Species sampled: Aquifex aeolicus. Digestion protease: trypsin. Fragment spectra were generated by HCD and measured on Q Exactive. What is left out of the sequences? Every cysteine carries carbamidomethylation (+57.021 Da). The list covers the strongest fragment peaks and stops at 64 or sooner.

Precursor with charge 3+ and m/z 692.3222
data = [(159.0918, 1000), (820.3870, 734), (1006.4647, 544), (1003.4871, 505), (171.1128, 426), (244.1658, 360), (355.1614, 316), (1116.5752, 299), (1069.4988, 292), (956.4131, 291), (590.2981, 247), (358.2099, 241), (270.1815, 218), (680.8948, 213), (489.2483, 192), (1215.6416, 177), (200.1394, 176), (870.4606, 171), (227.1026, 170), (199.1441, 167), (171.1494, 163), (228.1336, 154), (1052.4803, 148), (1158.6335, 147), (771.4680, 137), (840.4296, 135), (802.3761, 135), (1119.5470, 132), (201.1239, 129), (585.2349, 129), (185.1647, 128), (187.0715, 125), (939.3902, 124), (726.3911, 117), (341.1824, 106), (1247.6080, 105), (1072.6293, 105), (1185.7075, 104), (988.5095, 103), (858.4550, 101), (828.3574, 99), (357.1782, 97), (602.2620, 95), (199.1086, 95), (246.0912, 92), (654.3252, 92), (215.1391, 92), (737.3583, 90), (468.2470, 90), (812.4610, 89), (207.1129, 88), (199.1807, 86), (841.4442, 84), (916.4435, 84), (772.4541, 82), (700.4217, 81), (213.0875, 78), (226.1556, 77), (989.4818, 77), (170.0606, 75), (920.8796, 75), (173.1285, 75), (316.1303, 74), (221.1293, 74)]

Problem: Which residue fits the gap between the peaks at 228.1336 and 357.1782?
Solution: Peak-to-peak difference 129.0446; matches glutamate (E), residue mass 129.0426.

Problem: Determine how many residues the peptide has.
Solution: A total of 18 residues.

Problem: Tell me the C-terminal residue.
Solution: Lysine, written K.

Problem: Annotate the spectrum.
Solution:
| m/z | ion |
|---|---|
| 244.1658 | y2 +PK |
| 358.2099 | y3 +N |
| 489.2483 | y4 +M |
| 590.2981 | y5 +T |
| 820.3870 | y7 +ET |
| 1006.4647 | y8 +W |
| 1119.5470 | y9 +L |
| 1247.6080 | y10 +Q |
| 737.3583 | y12++ +PE |
| 171.1128 | b2 +GL |
| 228.1336 | b3 +G |
| 357.1782 | b4 +E |
| 602.2620 | b6 +MN |
| 828.3574 | b8 +PE |
| 956.4131 | b9 +Q |
| 1069.4988 | b10 +L |
| 226.1556 | y2-H2O |
| 341.1824 | y3-NH3 |
| 802.3761 | y7-H2O |
| 585.2349 | b6-NH3 |
| 939.3902 | b9-NH3 |
| 1052.4803 | b10-NH3 |
| 200.1394 | a3 |
| 187.0715 | internal-GE |
| 199.1086 | internal-PE-CO |
| 227.1026 | internal-PE |
| 246.0912 | internal-MN |
| 316.1303 | internal-WE |
| 355.1614 | internal-PEQ |
| 468.2470 | internal-PEQL |
| 654.3252 | internal-PEQLW |
| 159.0918 | W immonium |

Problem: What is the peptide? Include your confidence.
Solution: GLGEMNPEQLWETTMNPK (confident)

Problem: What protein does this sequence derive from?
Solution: Type 2 topoisomerase subunit B (gyrB, O67137), residues 729 to 746.

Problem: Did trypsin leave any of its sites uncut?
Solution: Zero missed sites.

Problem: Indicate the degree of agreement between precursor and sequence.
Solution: The mass error is -2.5 ppm, as the calculated m/z is 692.3239.

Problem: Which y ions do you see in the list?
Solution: y2, y3, y4, y5, y7, y8, y9, y10 and y12.